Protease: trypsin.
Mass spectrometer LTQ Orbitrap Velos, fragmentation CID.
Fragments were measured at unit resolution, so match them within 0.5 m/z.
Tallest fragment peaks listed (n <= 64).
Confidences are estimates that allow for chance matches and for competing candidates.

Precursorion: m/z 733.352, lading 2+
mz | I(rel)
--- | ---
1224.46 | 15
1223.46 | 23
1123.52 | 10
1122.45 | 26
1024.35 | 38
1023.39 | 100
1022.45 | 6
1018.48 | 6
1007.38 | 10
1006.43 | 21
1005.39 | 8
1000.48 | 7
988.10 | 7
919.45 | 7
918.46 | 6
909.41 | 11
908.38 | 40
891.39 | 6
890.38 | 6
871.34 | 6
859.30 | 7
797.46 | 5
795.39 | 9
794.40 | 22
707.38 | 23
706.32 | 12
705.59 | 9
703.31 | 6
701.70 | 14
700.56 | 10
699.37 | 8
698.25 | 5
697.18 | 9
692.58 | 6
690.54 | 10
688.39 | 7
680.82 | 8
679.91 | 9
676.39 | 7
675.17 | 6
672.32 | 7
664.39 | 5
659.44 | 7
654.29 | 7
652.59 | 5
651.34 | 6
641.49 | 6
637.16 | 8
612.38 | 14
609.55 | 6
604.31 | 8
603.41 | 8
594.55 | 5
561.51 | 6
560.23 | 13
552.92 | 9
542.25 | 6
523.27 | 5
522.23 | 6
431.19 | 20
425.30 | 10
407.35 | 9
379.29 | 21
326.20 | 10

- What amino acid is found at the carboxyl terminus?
  Lysine, i.e. K.

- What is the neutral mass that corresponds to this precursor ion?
  1464.689 Da [(m/z − 1.00728) × 2].

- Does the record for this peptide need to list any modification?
  Yes, it carries a heavy SILAC label on K12.

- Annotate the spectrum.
  431.19: y3 +FEK(+8.01), 560.23: y4 +E, 707.38: y5 +F, 794.40: y6 +S, 908.38: y7 +N, 1023.39: y8 +D, 1122.45: y9 +V, 1223.46: y10 +T, 612.38: y10 2+, 672.32: b6, 542.25: y4-H2O, 890.38: y7-H2O, 891.39: y7-NH3, 1005.39: y8-H2O, 1006.43: y8-NH3, 603.41: y10-H2O 2+, 326.20: b3-H2O, 425.30: b4-H2O, 654.29: b6-H2O, 1018.48: b9-NH3, 795.39: y6 iso1, 909.41: y7 iso1, 1007.38: y8-NH3 iso1, 1024.35: y8 iso1, 1123.52: y9 iso1, 1224.46: y10 iso1

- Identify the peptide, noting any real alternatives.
    ELTVDNSFEFEK(+8.01) (99%)

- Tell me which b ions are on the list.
  b6.

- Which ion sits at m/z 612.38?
  It is y10 2+ at m/z 612.38: the last 10 residues (TVDNSFEFEK), charge 2+.